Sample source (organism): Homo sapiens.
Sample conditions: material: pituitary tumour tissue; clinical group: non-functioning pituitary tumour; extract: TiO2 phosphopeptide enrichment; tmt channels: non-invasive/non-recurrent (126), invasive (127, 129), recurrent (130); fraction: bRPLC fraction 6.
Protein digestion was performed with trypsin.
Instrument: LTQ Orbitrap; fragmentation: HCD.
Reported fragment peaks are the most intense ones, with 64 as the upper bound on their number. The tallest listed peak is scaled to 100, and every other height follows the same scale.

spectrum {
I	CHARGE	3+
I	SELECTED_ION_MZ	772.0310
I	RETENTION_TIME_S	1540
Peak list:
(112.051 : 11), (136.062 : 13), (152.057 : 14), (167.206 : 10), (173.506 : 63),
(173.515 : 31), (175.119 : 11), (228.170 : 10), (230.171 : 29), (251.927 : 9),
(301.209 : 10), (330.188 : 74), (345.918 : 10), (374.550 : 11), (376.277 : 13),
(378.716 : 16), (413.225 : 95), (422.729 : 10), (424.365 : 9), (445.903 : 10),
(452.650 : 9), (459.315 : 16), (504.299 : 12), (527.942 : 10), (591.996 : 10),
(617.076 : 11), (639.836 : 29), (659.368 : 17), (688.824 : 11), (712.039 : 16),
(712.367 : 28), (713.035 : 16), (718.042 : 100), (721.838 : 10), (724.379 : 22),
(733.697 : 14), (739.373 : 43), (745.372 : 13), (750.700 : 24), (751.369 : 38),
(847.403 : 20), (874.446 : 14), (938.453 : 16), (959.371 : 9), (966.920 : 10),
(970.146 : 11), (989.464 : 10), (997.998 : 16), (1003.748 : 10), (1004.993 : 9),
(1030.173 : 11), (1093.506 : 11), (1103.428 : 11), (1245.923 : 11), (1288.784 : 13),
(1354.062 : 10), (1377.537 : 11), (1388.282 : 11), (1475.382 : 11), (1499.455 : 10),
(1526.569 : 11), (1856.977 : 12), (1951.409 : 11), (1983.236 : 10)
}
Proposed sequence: (+229.16)-ASRDPS(+79.97)PIQDGNEDM(+15.99)K(+229.16)
Probability: 0.90
Modified residues: a TMT 6/10/11-plex tag on the N-terminus, phosphorylation on S6, oxidation on M15 and a TMT 6/10/11-plex tag on K16; Chemical formula: C86[13C]8H155N24[15N]2O37PS; Calculated mass: 2313.0714 Da; Precursor mass error: -0.1 ppm; Share of listed intensity explained: 36%; Bond coverage: 5 of 15; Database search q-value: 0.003; Protein match: Calcium/calmodulin-dependent protein kinase type IV (CAMK4, Q16566); Position in protein: 355-370; Observed mass: 2313.071 Da; Order taken from the database: S2-D4, S6-D10, G11-M15
Ion assignments: 413.225 (b6-H3PO4 2+), 330.188 (b4 2+), 739.373 (prec-H3PO4 3+), 639.836 (b10-H3PO4 2+), 230.171 (whole tag), 750.700 (prec-CH4SO 3+), 847.403 (b14-H3PO4 2+), 659.368 (b4), 459.315 (y2-CH4SO), 938.453 (y6), 378.716 (b5 2+), 874.446 (y6-CH4SO), 376.277 (y1), 688.824 (b10 2+), 301.209 (b1)